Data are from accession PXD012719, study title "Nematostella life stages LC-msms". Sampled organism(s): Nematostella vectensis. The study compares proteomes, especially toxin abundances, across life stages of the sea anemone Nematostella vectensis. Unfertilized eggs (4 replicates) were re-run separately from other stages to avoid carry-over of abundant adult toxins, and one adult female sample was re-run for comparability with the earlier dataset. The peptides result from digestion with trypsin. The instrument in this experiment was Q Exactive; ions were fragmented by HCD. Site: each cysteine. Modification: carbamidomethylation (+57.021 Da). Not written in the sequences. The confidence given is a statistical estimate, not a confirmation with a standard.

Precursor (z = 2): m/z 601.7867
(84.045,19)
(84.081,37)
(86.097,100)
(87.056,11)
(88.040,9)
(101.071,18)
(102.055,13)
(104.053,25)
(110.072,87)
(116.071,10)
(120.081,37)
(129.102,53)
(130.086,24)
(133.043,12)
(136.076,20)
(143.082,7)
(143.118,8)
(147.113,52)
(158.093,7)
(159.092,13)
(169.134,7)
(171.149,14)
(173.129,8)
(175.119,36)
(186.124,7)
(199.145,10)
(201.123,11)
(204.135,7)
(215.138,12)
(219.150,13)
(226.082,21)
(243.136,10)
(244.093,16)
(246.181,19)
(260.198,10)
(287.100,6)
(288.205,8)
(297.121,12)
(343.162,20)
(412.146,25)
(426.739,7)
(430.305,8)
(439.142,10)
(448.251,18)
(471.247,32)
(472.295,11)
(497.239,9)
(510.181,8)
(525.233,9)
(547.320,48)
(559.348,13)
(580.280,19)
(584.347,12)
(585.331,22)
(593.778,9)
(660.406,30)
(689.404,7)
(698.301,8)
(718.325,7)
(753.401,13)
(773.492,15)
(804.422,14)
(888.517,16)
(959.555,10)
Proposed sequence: [Carbamyl]-SMHDAICVVK 85%
Mods: carbamylation on the N-terminus; Theoretical neutral mass: 1201.5584 Da; Mass error: +0.4 ppm; Intensity explained: 40%; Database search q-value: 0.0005; Species: Nematostella vectensis; Precursor neutral mass: 1201.559 Da; Stretches of unproven order: S1-M2, A5-I6, C7-V8
Fragment ions:
86.097	immonium L/I
110.072	immonium H
129.102	y1-H2O
147.113	y1
84.081	immonium K-NH3
471.247	y8²⁺
104.053	immonium M
130.086	y1-NH3
246.181	y2
804.422	y7
133.043	immonium C(cam)
88.040	immonium D
698.301	b6
689.404	y6